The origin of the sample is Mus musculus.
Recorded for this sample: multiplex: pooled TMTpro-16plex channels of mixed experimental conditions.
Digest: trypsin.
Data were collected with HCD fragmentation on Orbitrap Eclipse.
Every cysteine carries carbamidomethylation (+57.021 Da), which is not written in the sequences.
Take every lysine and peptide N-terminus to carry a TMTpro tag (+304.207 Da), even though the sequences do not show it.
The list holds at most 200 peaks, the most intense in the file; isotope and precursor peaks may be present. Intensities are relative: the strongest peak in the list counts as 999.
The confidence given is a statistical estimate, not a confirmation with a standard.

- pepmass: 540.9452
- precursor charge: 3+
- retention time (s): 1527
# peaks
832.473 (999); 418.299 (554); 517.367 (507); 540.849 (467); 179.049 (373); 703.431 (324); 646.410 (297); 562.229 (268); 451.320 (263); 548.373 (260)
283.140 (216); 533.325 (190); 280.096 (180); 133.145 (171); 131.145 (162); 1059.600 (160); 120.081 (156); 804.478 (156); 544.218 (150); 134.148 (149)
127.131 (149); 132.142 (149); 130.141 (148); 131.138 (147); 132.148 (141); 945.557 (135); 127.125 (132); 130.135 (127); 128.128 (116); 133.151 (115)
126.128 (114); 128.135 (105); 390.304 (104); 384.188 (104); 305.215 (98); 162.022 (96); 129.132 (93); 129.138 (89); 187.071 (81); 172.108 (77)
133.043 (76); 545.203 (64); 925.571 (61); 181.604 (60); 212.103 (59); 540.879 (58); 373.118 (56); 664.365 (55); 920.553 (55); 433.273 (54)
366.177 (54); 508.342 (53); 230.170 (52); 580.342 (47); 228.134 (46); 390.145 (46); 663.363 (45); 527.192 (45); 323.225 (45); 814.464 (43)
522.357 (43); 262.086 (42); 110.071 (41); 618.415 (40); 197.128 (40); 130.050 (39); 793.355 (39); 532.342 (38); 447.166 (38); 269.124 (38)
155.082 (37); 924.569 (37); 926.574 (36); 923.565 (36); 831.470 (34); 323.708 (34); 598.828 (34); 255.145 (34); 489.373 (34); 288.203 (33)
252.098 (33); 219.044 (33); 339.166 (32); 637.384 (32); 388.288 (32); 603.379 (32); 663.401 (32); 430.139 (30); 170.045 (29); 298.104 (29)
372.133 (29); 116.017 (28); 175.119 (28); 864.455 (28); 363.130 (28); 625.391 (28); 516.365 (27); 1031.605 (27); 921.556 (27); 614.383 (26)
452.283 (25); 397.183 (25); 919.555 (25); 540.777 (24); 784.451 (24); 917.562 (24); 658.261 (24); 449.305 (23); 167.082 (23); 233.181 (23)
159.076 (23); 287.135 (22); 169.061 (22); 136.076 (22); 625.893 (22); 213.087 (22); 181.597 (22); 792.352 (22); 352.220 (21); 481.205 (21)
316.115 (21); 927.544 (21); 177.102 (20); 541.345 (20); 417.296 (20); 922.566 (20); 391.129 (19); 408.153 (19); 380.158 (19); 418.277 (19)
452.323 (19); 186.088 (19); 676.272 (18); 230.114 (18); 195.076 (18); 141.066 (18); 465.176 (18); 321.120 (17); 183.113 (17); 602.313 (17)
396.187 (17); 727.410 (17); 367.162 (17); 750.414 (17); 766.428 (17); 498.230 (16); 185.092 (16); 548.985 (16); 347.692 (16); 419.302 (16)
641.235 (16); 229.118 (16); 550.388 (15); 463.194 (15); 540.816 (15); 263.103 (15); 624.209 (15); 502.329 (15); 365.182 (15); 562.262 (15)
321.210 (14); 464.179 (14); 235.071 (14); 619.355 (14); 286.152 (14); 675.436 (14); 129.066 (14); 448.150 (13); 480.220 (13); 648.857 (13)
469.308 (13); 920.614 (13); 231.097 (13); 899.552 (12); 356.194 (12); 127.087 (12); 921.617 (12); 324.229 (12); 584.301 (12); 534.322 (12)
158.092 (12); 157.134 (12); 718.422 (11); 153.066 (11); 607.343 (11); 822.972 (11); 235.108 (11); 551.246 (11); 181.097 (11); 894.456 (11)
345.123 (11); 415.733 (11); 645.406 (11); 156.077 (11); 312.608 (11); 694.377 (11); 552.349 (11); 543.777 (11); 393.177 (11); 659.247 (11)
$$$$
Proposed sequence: LVEGEINPGQTC (confidence 0.99)
Chemical formula: C62[13C]7H114N16[15N]2O24S
Precursor mass error: -0.7 ppm
Source protein: Uridine 5'-monophosphate synthase (Umps, P13439)
Protein's organism: Mus musculus
Neutral mass: 1619.814 Da
Termini: one end was not made by the enzyme
Annotated peaks: tag reporter at 126.128, int(PG-CO) at 127.087, tag reporter at 127.125, tag reporter at 127.131, tag reporter at 128.128, tag reporter at 128.135, tag reporter at 129.132, tag reporter at 129.138, tag reporter at 130.135, tag reporter at 130.141, tag reporter at 131.138, tag reporter at 131.145, tag reporter at 132.142, tag reporter at 132.148, imm C(cam) at 133.043, tag reporter at 133.145, tag reporter at 133.151, tag reporter at 134.148, int(PG) at 155.082, int(GQ-CO) at 158.092, int(EG-CO) at 159.076, int(EG-H2O) at 169.061, y_1+ at 179.049, int(GQ) at 186.088, int(EG) at 187.071, int(NP) at 212.103, int(IN) at 228.134, int(VE) at 229.118, int(QT) at 230.114, y_2-H2O+ at 262.086, int(NPG) at 269.124, y_2+ at 280.096, int(PGQ) at 283.140, int(GQT) at 287.135, int(EGE-H2O) at 298.104, whole tag at 305.215, int(EGE) at 316.115, int(PGQT) at 384.188, y_3-H2O+ at 390.145, a_1+ at 390.304, y_3-NH3+ at 391.129, int(NPGQ) at 397.183, y_3+ at 408.153, b_1+ at 418.299, b_1+ isotope at 419.302, y_4-H2O+ at 447.166, y_4-NH3+ at 448.150, y_4+ at 465.176, a_2+ at 489.373, b_2+ at 517.367, y_5-H2O+ at 544.218, y_5-NH3+ at 545.203, y_5+ at 562.229, a_3+ at 618.415, b_3+ at 646.410, y_6-H2O+ at 658.261, y_6-NH3+ at 659.247, a_4+ at 675.436, y_6+ at 676.272, b_4+ at 703.431, a_5+ at 804.478, b_5-H2O+ at 814.464, b_5+ at 832.473, a_6+ at 917.562, b_6-H2O+ at 927.544, b_6+ at 945.557, a_7+ at 1031.605, b_7+ at 1059.600